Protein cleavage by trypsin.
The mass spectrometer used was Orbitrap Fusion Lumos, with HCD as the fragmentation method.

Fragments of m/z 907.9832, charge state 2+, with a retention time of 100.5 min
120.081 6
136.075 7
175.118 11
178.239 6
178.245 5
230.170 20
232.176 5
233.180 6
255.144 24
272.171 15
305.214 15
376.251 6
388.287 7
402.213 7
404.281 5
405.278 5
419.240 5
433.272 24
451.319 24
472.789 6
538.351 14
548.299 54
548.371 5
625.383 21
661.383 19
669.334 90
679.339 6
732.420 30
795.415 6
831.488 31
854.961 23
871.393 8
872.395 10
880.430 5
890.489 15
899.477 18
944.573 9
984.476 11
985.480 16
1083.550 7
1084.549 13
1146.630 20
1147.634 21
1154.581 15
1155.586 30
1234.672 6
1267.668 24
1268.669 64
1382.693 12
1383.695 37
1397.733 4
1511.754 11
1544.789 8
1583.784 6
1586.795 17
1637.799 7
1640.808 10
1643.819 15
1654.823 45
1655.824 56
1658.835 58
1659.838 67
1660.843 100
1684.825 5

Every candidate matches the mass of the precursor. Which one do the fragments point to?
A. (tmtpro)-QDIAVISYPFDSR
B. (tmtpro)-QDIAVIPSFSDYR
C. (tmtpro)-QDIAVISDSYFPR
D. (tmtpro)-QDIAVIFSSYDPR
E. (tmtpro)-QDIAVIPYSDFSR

C fits best. Number of matched b and y ions: 13 for A, 13 for B, 17 for C, 14 for D and 13 for E.

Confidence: confident, 99%
Assigned peaks:
ion	m/z
imm(F)	120.081
imm(Y)	136.075
y1	175.118
y2-NH3	255.144
y2	272.171
cleaved tag	305.214
y3-NH3	402.213
a1	405.278
y3	419.240
b1	433.272
b2	548.299
b3	661.383
y5	669.334
b4	732.420
b5	831.488
y7	871.393
parent-NH3²⁺	899.477
b6	944.573
y8	984.476
y9	1083.550
b8	1146.630
b8+i	1147.634
y10	1154.581
y11	1267.668
y12	1382.693